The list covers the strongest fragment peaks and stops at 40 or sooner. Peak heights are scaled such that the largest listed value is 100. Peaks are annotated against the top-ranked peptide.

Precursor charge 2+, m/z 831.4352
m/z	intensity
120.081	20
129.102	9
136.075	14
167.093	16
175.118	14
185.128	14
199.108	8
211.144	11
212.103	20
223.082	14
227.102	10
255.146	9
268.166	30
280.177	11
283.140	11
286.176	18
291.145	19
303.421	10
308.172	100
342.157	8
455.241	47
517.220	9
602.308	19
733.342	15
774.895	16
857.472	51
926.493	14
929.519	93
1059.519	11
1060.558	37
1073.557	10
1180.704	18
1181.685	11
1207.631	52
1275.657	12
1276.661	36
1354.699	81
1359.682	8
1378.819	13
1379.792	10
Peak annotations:
175.118,y1 +R
929.519,y9
1060.558,y10 +M
1207.631,y11 +F
1354.699,y12 +F
774.895,y13++ +H(+57.02)
308.172,b2 +LH(+57.02)
455.241,b3 +F
602.308,b4 +F
733.342,b5 +M
280.177,a2
211.144,int PL
268.166,int LTA-H2O
286.176,int LTA
342.157,int H(+57.02)F
120.081,imm F
Ranking: {"LH(+57.02)FFMPGFAPLTAR": 0.40, "anything else": 0.60}
Measured neutral mass: 1660.856 Da

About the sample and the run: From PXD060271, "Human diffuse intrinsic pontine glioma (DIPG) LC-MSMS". The sample is from Homo sapiens. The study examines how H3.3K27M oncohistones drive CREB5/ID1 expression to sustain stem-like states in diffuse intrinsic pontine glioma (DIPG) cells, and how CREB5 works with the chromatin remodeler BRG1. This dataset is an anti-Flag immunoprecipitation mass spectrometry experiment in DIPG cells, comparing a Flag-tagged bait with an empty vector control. Sample conditions: material: cells; extract: anti-Flag immunoprecipitation. Protease used: trypsin. Instrument: Q Exactive HF, HCD.